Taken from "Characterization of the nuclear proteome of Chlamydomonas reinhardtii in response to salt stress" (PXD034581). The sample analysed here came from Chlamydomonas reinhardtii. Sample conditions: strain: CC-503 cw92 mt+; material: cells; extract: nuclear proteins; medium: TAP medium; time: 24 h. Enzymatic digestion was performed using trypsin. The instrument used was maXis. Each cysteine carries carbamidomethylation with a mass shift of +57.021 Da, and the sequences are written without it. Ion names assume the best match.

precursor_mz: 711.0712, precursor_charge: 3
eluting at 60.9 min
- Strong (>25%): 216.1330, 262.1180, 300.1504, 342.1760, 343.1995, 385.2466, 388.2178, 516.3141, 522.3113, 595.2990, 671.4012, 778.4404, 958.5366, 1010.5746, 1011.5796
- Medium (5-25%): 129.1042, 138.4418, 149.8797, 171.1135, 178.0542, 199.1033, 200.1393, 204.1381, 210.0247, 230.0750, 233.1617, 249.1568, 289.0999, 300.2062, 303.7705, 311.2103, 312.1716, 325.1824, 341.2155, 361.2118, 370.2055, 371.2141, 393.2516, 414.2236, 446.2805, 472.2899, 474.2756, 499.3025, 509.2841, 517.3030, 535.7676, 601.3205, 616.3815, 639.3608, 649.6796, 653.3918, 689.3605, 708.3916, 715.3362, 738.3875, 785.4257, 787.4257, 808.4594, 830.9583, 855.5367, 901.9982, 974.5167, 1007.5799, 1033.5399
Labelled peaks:
* 199.1033 = b2-17
* 216.1330 = b2
* 311.2103 = b3-18
* 341.2155 = int. LAGV
* 370.2055 = y4-18
* 388.2178 = y4
* 516.3141 = y5
* 601.3205 = y11-18^2+
* 639.3608 = y19^3+
* 653.3918 = b7-18
* 671.4012 = b7
* 778.4404 = y7
* 808.4594 = b16^2+
* 830.9583 = y16^2+
* 855.5367 = b9
* 901.9982 = y18^2+
* 958.5366 = y19^2+
Likeliest peptide: SKLAASILAGVDNIYVKPGSK
How sure: 0.90
Modifications: none; Formula: C96H163N25O29; Monoisotopic mass: 2130.2049 Da; Mass error: -6.1 ppm; Backbone bonds with an ion: 8 of 20; Neutral mass: 2130.192 Da